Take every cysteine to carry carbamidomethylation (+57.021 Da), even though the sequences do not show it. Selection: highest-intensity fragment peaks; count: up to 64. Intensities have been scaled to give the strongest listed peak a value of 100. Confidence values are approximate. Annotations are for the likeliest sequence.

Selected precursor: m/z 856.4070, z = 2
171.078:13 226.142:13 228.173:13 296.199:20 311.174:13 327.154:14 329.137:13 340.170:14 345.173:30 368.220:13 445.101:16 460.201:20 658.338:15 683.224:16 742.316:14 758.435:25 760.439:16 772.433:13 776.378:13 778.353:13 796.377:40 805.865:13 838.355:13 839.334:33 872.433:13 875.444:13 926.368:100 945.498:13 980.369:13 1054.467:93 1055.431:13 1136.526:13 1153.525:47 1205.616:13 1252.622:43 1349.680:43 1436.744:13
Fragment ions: b_2-18 (171.078) | b_5 (460.201) | b_7 (658.338) | y_14^2 (805.865) | y_6 (839.334) | y_7 (926.368) | y_8 (1054.467) | y_9-17 (1136.526) | y_9 (1153.525) | y_10 (1252.622) | y_11 (1349.680)
Top candidate: TSSSPVVKSFNRNEC - 90%
Intensity explained: 51% | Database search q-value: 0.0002

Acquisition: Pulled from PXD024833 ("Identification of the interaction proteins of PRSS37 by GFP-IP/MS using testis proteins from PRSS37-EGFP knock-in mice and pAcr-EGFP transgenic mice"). Taxon: Mus musculus. Recorded for this sample: material: testis; genotype: pAcr-EGFP transgenic; extract: anti-GFP immunoprecipitation. Digestion enzyme: trypsin. The instrument used was TripleTOF 5600.